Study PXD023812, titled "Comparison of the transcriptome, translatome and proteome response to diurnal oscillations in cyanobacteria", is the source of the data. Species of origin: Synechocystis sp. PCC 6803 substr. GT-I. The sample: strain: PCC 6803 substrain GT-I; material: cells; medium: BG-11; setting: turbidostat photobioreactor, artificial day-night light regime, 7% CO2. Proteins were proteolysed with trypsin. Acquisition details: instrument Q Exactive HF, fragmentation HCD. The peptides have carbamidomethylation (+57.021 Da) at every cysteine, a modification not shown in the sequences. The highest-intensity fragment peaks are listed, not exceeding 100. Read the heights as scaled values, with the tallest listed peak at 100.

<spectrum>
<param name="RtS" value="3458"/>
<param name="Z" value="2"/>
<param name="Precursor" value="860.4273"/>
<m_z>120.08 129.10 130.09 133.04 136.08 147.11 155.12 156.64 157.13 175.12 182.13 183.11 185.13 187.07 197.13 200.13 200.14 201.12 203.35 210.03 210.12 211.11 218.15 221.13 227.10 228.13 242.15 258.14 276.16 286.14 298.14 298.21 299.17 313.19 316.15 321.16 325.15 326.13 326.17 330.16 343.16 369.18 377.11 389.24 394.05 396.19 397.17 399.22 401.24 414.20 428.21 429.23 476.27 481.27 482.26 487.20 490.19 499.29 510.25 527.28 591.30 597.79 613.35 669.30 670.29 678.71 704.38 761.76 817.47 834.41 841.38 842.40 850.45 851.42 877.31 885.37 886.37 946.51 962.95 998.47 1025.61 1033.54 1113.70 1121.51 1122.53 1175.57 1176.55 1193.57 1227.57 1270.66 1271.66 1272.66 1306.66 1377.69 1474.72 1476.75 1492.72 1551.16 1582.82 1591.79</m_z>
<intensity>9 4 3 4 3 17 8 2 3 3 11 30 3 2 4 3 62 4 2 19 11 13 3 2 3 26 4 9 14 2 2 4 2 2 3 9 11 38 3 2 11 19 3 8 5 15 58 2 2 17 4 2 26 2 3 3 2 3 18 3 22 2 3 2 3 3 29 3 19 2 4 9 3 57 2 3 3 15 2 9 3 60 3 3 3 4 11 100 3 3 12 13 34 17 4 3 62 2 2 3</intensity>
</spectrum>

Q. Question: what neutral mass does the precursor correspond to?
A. It is 1718.840 Da, since (m/z − 1.00728) × 2 gives that value.

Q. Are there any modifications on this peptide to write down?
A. No modification to report.

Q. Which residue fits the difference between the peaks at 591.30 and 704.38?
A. Gap of 113.08 observed, consistent with residue mass 113.08 for leucine or isoleucine (L/I).

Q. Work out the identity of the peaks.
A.
y(1) 147.11
y(2) 276.16
y(3) 389.24
y(4) 476.27
y(5) 591.30
y(6) 704.38
y(7) 817.47
y(8) 946.51
y(9) 1033.54
y(10) 1193.57
y(11) 1306.66
y(12) 1377.69
y(13) 1492.72
y(14) 1591.79
b(2) 228.13
b(3) 343.16
b(4) 414.20
b(5) 527.28
y(1)-H2O 129.10
y(1)-NH3 130.09
y(2)-H2O 258.14
y(10)-H2O 1175.57
y(10)-NH3 1176.55
y(13)-H2O 1474.72
b(2)-H2O 210.12
b(2)-NH3 211.11
b(3)-H2O 325.15
b(3)-NH3 326.13
b(4)-H2O 396.19
b(4)-NH3 397.17
b(5)-NH3 510.25
b(6)-H2O 669.30
b(6)-NH3 670.29
b(8)-H2O 885.37
b(9)-H2O 998.47
a(2) 200.14
a(5) 499.29
parent-H2O++ 851.42
int. AL-CO 157.13
int. SL-H2O 183.11
int. AL 185.13
int. DA 187.07
int. SL 201.12
int. VDA 286.14
int. LDS-H2O 298.14
int. LDS 316.15
int. SEI 330.16
int. CSE 377.11
int. VDAL 399.22
int. ILDS 429.23
int. LCSE 490.19
immonium C(cam) 133.04
b(8)-H2O 13C 886.37

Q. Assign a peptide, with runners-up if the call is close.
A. {"QVDALCSEILDSLEK": 0.99}

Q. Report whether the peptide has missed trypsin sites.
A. No, none.